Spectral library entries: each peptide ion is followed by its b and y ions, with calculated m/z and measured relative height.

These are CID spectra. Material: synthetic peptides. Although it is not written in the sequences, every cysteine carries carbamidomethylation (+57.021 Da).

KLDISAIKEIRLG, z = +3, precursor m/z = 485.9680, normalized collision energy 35
173.1159:1 y3^2
179.1103:1 b3^2
189.1234:1 y2
242.1863:3 b2
294.1792:1 y5^2
345.2245:5 y3
357.2133:4 b3
358.2267:20 y6^2
371.2289:1 b7^2
414.7687:6 y7^2
435.2764:1 b8^2
450.2873:3 y8^2
458.3085:26 y4
470.2973:2 b4
493.8033:10 y9^2
499.7977:8 b9^2
550.3453:33 y10^2
556.3397:1 b10^2
557.3293:1 b5
587.3511:59 y5
607.8588:60 y11^2
628.3665:12 b6
634.3903:1 b11^2
664.4008:100 y12^2
690.9323:1 b12^2
715.4461:23 y6
741.4505:18 b7
828.5302:3 y7
869.5455:2 b8
899.5673:1 y8
986.5993:1 y9
998.5881:1 b9
1099.6833:1 y10
1111.6721:1 b10

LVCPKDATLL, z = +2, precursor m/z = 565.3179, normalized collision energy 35
213.1598:11 b2
245.1860:6 y2
330.7000:1 y6^2
346.2336:1 y3
357.1862:1 b6^2
373.1904:38 b3
417.2708:1 y4
443.2286:5 b8^2
459.2417:100 y8^2
470.2432:1 b4
499.7706:54 b9^2
508.7759:4 y9^2
532.2977:1 y5
598.3381:1 b5
660.3926:1 y6
713.3651:1 b6
757.4454:50 y7
784.4022:2 b7
885.4499:20 b8
917.4761:45 y8
998.5339:16 b9
1016.5445:1 y9

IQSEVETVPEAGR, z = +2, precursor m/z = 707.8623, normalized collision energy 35
232.1404:1 y2
242.1499:2 b2
303.1775:2 y3
329.1819:1 b3
432.2201:1 y4
458.2245:2 b4
529.2729:100 y5
557.2930:5 b5
587.2910:1 y11^2
628.3413:13 y6
651.3203:3 y12^2
686.3356:5 b6
729.3890:17 y7
787.3832:4 b7
858.4316:33 y8
886.4517:26 b8
957.5000:20 y9
983.5044:1 b9
1086.5426:4 y10
1112.5470:1 b10
1173.5746:27 y11
1183.5841:1 b11
1240.6056:1 b12
1301.6332:1 y12

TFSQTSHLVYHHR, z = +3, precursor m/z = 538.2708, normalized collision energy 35
175.1190:1 y1
225.1220:1 y3^2
249.1234:6 b2
306.6537:1 y4^2
312.1779:1 y2
336.1554:1 b3
356.1879:1 y5^2
395.1799:1 b7^2
412.7299:1 y6^2
451.7220:1 b8^2
464.2140:1 b4
481.2594:2 y7^2
501.2562:1 b9^2
524.7754:2 y8^2
575.2993:7 y9^2
582.7878:1 b10^2
612.3001:3 y4
639.3286:7 y10^2
651.3173:1 b11^2
652.2937:1 b6
682.8445:100 y11^2
711.3685:2 y5
719.8467:2 b12^2
756.3787:3 y12^2
789.3526:1 b7
824.4526:1 y6
902.4366:1 b8
961.5115:1 y7
1001.5051:1 b9
1048.5436:1 y8
1149.5912:1 y9
1164.5684:1 b10

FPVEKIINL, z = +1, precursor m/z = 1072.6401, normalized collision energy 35
344.1969:2 b3
359.2289:1 y3
472.3130:1 y4
473.2395:9 b4
600.4079:6 y5
601.3344:20 b5
714.4185:59 b6
729.4505:13 y6
827.5026:100 b7
828.5189:8 y7
925.5717:2 y8
941.5455:78 b8

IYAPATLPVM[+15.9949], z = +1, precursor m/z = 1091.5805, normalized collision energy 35
348.1918:1 b3
362.1744:34 y3
445.2445:1 b4
475.2585:9 y4
516.2817:2 b5
576.3062:4 y5
617.3293:18 b6
647.3433:1 y6
730.4134:100 b7
744.3961:64 y7
815.4332:25 y8
827.4662:1 b8
926.5346:12 b9
978.4965:1 y9

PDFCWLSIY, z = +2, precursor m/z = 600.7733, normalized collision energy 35
182.0812:6 y1
213.0870:1 b2
295.1652:4 y2
360.1554:1 b3
382.1973:41 y3
495.2813:10 y4
520.1860:6 b4
681.3607:5 y5
706.2654:14 b5
819.3494:100 b6
841.3913:1 y6
906.3815:8 b7
988.4597:1 y7
1019.4655:22 b8

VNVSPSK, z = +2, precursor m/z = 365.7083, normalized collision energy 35
147.1128:3 y1
209.6185:1 y4^2
214.1186:58 b2
234.1448:3 y2
259.1526:1 y5^2
313.1870:22 b3
316.1741:4 y6^2
331.1976:18 y3
400.2191:5 b4
418.2296:46 y4
497.2718:2 b5
517.2980:100 y5
584.3038:1 b6
631.3409:20 y6

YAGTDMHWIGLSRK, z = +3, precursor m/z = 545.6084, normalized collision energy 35
235.1077:9 b2
252.1686:1 y4^2
280.6794:1 y5^2
292.1292:1 b3
303.2139:1 y2
337.2214:1 y6^2
388.6552:1 b7^2
390.2459:1 y3
393.1768:1 b4
430.2610:2 y7^2
481.6949:1 b8^2
498.7905:1 y8^2
503.3300:1 y4
508.2038:2 b5
560.3515:4 y5
564.3108:5 y9^2
566.7477:1 b10^2
621.8242:4 y10^2
639.2443:1 b6
666.8057:1 b12^2
672.3481:4 y11^2
673.4355:1 y6
700.8588:100 y12^2
736.3774:20 y13^2
744.8563:1 b13^2
776.3032:1 b7
859.5148:1 y7
962.3825:1 b8
996.5737:1 y8
1075.4666:1 b9
1132.4880:1 b10

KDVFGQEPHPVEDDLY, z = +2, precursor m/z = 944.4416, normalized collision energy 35
295.1652:1 y2
343.1976:3 b3
410.1922:1 y3
451.2243:1 b8^2
490.2660:7 b4
494.2245:1 y8^2
519.7538:2 b9^2
525.2191:1 y4
547.2875:3 b5
568.2802:1 b10^2
607.2722:1 y10^2
617.8144:6 b11^2
654.2617:2 y5
671.3015:1 y11^2
675.3461:12 b6
682.3357:14 b12^2
699.8123:1 y12^2
739.8492:30 b13^2
753.3301:1 y6
773.3464:1 y13^2
797.3626:87 b14^2
804.3887:39 b7
822.8807:2 y14^2
850.3829:49 y7
853.9047:100 b15^2
880.3941:2 y15^2
901.4414:3 b8
987.4418:4 y8
1038.5004:76 b9
1084.4945:52 y9
1135.5531:2 b10
1213.5371:10 y10
1234.6215:20 b11
1341.5957:2 y11
1363.6641:3 b12
1398.6172:20 y12
1478.6910:1 b13
1545.6857:11 y13
1593.7180:1 b14
1644.7540:5 y14
1706.8020:1 b15
1759.7810:5 y15

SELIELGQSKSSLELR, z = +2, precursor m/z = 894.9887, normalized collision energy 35
288.2030:11 y2
330.1660:14 b3
417.2456:5 y3
443.2500:5 b4
460.2640:1 y8^2
524.2933:1 y9^2
530.3297:5 y4
552.8040:2 y10^2
572.2926:12 b5
586.8115:1 b11^2
609.3461:18 y11^2
617.3617:13 y5
630.3275:1 b12^2
673.8674:21 y12^2
685.3767:6 b6
704.3937:42 y6
730.4094:23 y13^2
742.3981:4 b7
751.3909:1 b14^2
786.9514:46 y14^2
832.4887:18 y7
851.4727:5 y15^2
870.4567:5 b8
919.5208:39 y8
957.4888:6 b9
1047.5793:19 y9
1085.5837:3 b10
1104.6007:100 y10
1172.6157:7 b11
1217.6848:45 y11
1259.6478:2 b12
1346.7274:32 y12
1372.7318:3 b13
1459.8115:4 y13
1501.7744:13 b14
1572.8955:1 y14
1614.8585:3 b15